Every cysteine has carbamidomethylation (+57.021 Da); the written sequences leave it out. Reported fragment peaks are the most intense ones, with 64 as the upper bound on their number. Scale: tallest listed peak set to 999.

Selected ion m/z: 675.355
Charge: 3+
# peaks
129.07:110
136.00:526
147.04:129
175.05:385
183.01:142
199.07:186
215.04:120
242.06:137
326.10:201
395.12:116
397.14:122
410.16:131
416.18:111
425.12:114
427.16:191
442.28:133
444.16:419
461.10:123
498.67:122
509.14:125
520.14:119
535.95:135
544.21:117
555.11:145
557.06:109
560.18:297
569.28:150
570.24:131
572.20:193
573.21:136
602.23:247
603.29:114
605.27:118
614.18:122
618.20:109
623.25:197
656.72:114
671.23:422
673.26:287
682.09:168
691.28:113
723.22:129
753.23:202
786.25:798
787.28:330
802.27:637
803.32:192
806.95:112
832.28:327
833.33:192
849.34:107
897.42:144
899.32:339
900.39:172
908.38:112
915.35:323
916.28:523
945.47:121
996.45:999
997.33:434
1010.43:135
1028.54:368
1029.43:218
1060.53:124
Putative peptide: KDMGQIELLPLDVQPGDR
Confidence: firm
Alternative assignments: none
Modifications: none
Formula: C87H146N24O29S
Theoretical neutral mass: 2023.0408 Da
Share of listed intensity explained: 52%
Bonds covered: 11 of 17
Protein: Protein serine/threonine phosphatases (Tery_3297, Q10ZB9)
Location: 168-185
Measured neutral mass: 2023.043 Da
Order not fixed by the main ion series: K1-Q5, P15-D17
Peak labels:
- 175.05: y1
- 427.16: y4-NH3
- 444.16: y4
- 498.67: y9++
- 560.18: b5
- 572.20: y5
- 671.23: y6
- 673.26: b6
- 786.25: y7
- 787.28: y7 M+1
- 802.27: b7
- 803.32: b7 M+1
- 897.42: b8-H2O
- 899.32: y8
- 900.39: y8 M+1
- 915.35: b8
- 996.45: y9
- 997.33: y9 M+1
- 1010.43: b9-H2O
- 1028.54: b9
- 1029.43: b9 M+1

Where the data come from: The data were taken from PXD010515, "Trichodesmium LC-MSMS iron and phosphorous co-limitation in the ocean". Sampled organism(s): Trichodesmium erythraeum IMS101. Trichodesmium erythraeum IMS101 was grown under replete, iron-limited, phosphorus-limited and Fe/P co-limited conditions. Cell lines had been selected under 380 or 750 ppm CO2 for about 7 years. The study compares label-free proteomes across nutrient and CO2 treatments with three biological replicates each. The sample: strain: IMS101. The digesting enzyme was trypsin. Spectra were acquired on Orbitrap Fusion. Fragments were measured at unit resolution, so match them within 0.5 m/z.